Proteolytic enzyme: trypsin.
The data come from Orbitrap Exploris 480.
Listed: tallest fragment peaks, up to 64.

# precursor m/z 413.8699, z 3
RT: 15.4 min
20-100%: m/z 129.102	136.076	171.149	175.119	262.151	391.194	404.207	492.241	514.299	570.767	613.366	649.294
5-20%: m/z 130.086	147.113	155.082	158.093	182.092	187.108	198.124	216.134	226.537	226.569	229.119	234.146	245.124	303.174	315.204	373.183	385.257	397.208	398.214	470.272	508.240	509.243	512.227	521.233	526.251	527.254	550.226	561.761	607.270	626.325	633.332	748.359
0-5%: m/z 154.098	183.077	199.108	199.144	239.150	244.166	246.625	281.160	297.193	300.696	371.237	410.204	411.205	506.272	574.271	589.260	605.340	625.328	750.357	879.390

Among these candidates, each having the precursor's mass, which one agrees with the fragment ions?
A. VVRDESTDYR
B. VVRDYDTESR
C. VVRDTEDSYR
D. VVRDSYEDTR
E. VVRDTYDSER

B - VVRDYDTESR. Looking at matched b and y ions, we get 5 for A, 12 for B, 5 for C, 6 for D and 6 for E.

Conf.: firm, 99%
Fragment matches: y1 at 175.12, y2 at 262.15, y3 at 391.19, y4 at 492.24, y4^2 at 246.63, y5 at 607.27, y8^2 at 521.23, y9^2 at 570.77, b2 at 199.14, b4 at 470.27, b5 at 633.33, b6 at 748.36, y1-NH3 at 158.09, y2-NH3 at 245.12, y3-H2O at 373.18, y5-H2O at 589.26, y8-H2O^2 at 512.23, y9-H2O^2 at 561.76, a2 at 171.15, a5 at 605.34, internal-RDYD at 550.23, immonium Y at 136.08